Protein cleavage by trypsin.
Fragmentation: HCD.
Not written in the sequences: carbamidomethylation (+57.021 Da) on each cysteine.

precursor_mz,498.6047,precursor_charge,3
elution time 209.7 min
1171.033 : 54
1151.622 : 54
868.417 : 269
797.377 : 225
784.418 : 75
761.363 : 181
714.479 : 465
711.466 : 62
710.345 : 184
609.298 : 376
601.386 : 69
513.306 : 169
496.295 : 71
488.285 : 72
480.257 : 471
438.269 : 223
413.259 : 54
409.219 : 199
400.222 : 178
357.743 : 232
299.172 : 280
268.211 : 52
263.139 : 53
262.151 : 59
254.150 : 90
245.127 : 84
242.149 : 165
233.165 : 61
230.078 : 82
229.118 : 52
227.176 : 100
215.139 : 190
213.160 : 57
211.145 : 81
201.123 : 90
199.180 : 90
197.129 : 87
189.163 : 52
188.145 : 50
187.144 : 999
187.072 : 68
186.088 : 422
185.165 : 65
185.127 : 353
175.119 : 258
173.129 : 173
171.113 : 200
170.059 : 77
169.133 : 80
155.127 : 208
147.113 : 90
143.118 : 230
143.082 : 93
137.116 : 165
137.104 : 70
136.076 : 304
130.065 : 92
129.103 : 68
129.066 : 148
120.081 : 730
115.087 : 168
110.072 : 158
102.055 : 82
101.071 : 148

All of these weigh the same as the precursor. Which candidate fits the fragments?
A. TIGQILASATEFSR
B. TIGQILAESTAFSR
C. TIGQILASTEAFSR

Candidate C, TIGQILASTEAFSR. Ion matches (b and y): 9 for A, 9 for B and 11 for C.

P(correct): 0.99
Marked peaks: 101.071 [imm. Q], 102.055 [imm. E], 120.081 [imm. F], 143.118 [int IG-CO], 171.113 [int IG], 175.119 [y1], 185.127 [int LA], 186.088 [int GQ], 187.144 [a2], 197.129 [b2-H2O], 199.180 [int IL-CO], 215.139 [b2], 227.176 [int IL], 242.149 [int QI], 245.127 [y2-NH3], 254.150 [b3-H2O], 262.151 [y2], 299.172 [int IGQ], 400.222 [b4], 409.219 [y3], 480.257 [y4], 513.306 [b5], 609.298 [y5], 710.345 [y6], 797.377 [y7], 868.417 [y8]